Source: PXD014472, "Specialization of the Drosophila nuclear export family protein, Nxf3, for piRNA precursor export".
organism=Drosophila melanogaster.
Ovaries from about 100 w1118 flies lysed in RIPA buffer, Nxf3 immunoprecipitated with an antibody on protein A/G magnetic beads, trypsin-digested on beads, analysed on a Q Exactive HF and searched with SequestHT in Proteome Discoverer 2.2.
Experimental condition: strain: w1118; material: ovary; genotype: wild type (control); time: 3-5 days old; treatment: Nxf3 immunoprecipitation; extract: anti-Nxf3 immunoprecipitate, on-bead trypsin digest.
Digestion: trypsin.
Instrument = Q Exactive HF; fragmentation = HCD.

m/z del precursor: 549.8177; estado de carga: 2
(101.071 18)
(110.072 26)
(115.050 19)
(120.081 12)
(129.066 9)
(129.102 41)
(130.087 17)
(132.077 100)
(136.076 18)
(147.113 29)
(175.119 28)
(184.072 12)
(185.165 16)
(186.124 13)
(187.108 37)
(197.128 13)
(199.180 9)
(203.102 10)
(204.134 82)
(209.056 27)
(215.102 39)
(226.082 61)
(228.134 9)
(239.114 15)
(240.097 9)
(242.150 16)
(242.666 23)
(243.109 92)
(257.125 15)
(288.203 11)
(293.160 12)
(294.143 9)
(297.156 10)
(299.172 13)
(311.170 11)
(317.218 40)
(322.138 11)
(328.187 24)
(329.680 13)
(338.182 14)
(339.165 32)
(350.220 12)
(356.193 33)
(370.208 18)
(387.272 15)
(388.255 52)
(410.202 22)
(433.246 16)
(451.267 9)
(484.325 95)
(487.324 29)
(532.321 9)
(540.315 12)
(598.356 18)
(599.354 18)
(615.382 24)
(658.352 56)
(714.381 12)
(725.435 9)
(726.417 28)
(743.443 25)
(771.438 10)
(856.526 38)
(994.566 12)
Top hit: NQLQQVALGK
ID confidence: confident
Chemical formula: C47H83N15O15
Matched intensity: 50%
Protein: Phenylalanine--tRNA ligase alpha subunit (alpha-PheRS, Q9W3J5)
Precursor neutral mass: 1097.621 Da
Stretches of unproven order: N1-Q2
Peaks accounted for:
101.071	Imm-Q
129.102	y1-H2O+
130.087	y1-NH3+
147.113	y1+
186.124	y2-H2O+
187.108	y2-NH3+
204.134	y2+
226.082	b2-NH3+
228.134	int. QV
242.150	int. QL
243.109	b2+
257.125	int. QQ
299.172	int. QVA
317.218	y3+
338.182	b3-H2O+
339.165	b3-NH3+
356.193	b3+
370.208	int. QLQ
388.255	y4+
487.324	y5+
598.356	y6-NH3+
615.382	y6+
726.417	y7-NH3+
743.443	y7+
856.526	y8+